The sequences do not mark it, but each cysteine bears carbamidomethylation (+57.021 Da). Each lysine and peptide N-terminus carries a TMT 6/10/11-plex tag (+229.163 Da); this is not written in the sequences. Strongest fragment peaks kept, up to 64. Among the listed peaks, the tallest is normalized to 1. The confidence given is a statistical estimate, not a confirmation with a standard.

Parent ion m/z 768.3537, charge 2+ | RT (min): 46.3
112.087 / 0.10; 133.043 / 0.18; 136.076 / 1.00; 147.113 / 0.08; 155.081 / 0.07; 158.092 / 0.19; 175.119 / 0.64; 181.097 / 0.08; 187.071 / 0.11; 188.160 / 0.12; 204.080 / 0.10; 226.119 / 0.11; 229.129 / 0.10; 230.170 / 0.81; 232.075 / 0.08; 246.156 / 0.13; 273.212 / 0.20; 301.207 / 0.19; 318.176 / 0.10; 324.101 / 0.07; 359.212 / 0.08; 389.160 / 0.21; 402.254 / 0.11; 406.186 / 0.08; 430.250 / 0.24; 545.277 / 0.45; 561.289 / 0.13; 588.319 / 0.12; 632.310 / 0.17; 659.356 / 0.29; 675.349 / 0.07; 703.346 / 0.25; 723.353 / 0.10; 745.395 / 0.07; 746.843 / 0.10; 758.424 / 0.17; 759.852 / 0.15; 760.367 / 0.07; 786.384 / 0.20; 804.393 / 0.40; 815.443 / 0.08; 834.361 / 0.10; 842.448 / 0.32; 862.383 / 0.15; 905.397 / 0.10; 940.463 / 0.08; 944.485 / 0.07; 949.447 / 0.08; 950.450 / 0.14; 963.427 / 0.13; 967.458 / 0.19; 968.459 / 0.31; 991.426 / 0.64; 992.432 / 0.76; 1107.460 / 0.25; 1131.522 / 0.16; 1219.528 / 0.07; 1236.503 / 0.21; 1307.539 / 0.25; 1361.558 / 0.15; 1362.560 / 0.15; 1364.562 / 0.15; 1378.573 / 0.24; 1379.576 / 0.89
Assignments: {"y1": 175.12, "y2": 246.16, "y3": 406.19, "y8": 991.43, "b1": 301.21, "b2": 430.25, "b3": 545.28, "b4": 632.31, "b5": 703.35, "b6": 804.39, "b7": 967.46, "y1-NH3": 158.09, "y2-NH3": 229.13, "y3-NH3": 389.16, "b6-H2O": 786.38, "b7-H2O": 949.45, "a1": 273.21, "a2": 402.25, "a5": 675.35, "internal-CA-CO": 204.08, "internal-CA": 232.08, "internal-YC": 324.10, "imm R-NH3": 112.09, "imm C(cam)": 133.04, "imm Y": 136.08, "tag ion": 230.17, "y8 M+1": 992.43}
Leading candidate: AQ(deam)DSATYYCAR 99%
Modified residues: deamidation on Q2
Calculated mass: 1534.6925 Da
Bonds covered: 10 of 10
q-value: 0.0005
Observed mass: 1534.693 Da
Order not shown by the fragments: none

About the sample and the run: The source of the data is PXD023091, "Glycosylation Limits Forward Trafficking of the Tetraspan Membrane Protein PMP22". Biological source: Homo sapiens. Experimental condition: strain: HEK293; material: cell lysate; treatment: anti-myc co-immunoprecipitation (PMP22 bait); extract: anti-myc immunoprecipitate; method: TMT 6-plex, MudPIT LC-MS/MS. Proteolytic enzyme: trypsin. Fragment ions were generated by HCD.